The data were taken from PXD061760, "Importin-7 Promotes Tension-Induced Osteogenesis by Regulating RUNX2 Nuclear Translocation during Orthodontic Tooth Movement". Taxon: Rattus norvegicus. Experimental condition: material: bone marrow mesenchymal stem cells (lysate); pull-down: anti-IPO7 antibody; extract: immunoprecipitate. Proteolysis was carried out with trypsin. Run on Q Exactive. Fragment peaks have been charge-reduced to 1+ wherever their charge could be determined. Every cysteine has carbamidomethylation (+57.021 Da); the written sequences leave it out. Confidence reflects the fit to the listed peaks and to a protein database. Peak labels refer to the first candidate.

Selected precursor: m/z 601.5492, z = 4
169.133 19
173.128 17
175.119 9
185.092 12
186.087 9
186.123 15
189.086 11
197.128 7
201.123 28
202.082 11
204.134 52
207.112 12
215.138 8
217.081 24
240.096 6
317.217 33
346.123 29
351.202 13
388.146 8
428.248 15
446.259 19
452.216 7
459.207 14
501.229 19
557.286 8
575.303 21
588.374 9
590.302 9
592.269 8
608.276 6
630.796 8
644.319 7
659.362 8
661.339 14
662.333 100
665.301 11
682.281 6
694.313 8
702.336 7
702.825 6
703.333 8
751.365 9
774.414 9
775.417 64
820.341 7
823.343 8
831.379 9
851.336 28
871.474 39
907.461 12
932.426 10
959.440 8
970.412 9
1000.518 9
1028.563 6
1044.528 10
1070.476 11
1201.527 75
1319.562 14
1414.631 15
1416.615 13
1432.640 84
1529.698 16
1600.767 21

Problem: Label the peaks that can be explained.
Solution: 169.133 is PV-28 internal, 173.128 is a2, 186.087 is NA internal, 186.123 is y2-18, 189.086 is SE-28 internal, 197.128 is PV internal, 201.123 is b2, 202.082 is SN internal, 204.134 is y2, 217.081 is SE internal, 317.217 is y3, 346.123 is SEE internal, 388.146 is SNAD internal, 428.248 is y4-18, 446.259 is y4, 459.207 is b13^3, 501.229 is b5, 557.286 is y5-18, 575.303 is y5, 630.796 is b12^2, 644.319 is y6-18, 662.333 is y6, 751.365 is b7, 775.417 is y7, 907.461 is b9, 1028.563 is y10, 1044.528 is b10, 1414.631 is b14-18, 1432.640 is b14, 1529.698 is b15

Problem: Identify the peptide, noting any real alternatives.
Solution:
* LSNADIHGVHSEN[Deamidated]GPVLSEELGK (firm, 98%)

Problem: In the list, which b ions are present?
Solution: b2, b5, b7, b9, b10, b12, b13, b14 and b15.